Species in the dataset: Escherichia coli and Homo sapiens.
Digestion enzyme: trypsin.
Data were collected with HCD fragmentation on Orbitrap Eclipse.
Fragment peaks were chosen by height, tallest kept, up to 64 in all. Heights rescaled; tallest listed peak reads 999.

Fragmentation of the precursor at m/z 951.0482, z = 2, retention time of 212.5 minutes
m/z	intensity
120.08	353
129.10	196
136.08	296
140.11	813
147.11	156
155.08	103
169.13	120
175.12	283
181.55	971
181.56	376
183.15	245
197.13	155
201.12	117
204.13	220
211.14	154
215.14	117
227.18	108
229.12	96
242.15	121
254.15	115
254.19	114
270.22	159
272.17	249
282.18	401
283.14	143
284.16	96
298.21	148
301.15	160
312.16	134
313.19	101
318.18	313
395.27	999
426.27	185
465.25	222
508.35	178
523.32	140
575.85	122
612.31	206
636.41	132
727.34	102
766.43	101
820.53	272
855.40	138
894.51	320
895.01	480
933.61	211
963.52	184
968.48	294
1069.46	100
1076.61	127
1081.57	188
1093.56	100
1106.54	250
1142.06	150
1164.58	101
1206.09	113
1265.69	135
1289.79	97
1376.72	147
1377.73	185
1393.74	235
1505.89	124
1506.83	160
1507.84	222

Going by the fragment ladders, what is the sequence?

The precursor at m/z 951.0482 with charge 2+ has a neutral mass of 1900.082 Da.

Starting from water plus a proton (19.018), the y series reads from the C-terminus:
y1 147.11: +128.09 = K
y2 204.13: +57.02 = G
y3 318.18: +114.05 = N
y4 465.25: +147.07 = F
y5 612.31: +147.06 = F
y6 727.34: +115.03 = D
y7 855.40: +128.06 = Q
y8 968.48: +113.08 = L/I
y9 1081.57: +113.09 = L/I
y? 1265.69: +184.12 = a gap that may be A + L/I (this step gives no order)
y? 1393.74: +128.05 = Q
y? 1506.83: +113.09 = L/I
Last y ion to MH+: 394.26 = residues not identified by this step

The b ladder begins at 1.007 (a proton) and is read from the N-terminus:
b2 211.14: +210.13 = a gap that may be L/I + P (this step gives no order)
b? 395.27: +184.13 = a gap that may be A + L/I (this step gives no order)
b? 508.35: +113.08 = L/I
b? 636.41: +128.06 = Q
b? 820.53: +184.12 = a gap that may be A + L/I (this step gives no order)
b? 933.61: +113.08 = L/I
b? 1289.79: +356.18 = residues not identified by this step

That gives <gap 210.13><gap 184.13>LQ<gap 184.12>LLQDFFNGK; these steps do not settle the rest. Each L may be isoleucine.

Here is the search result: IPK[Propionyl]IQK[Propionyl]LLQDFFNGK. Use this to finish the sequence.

IP accounts for the 210.13 gap (calc. 210.137).
K[Propionyl] accounts for the 184.13 gap (calc. 184.121).
K[Propionyl] accounts for the 184.12 gap (calc. 184.121).
Total: 1900.082 Da calculated, 1900.082 Da from the precursor.

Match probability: 90%
Peak identities: 147.11 -> y(1), 204.13 -> y(2), 318.18 -> y(3), 465.25 -> y(4), 612.31 -> y(5), 727.34 -> y(6), 855.40 -> y(7), 968.48 -> y(8), 1081.57 -> y(9), 1265.69 -> y(10), 1393.74 -> y(11), 1506.83 -> y(12), 894.51 -> y(14) 2+, 211.14 -> b(2), 395.27 -> b(3), 508.35 -> b(4), 636.41 -> b(5), 820.53 -> b(6), 933.61 -> b(7), 1289.79 -> b(10), 129.10 -> y(1)-H2O, 301.15 -> y(3)-NH3, 1376.72 -> y(11)-NH3, 183.15 -> a(2), 227.18 -> internal-LL, 242.15 -> internal-IQ, 254.19 -> internal-PK[Propionyl]-CO, 270.22 -> internal-K[Propionyl]I-CO, 282.18 -> internal-PK[Propionyl], 298.21 -> internal-K[Propionyl]I, 313.19 -> internal-QK[Propionyl], 426.27 -> internal-K[Propionyl]IQ, 523.32 -> internal-PK[Propionyl]IQ, 120.08 -> imm F, 895.01 -> y(14) 2+ isotope, 1377.73 -> y(11)-NH3 isotope, 1507.84 -> y(12) isotope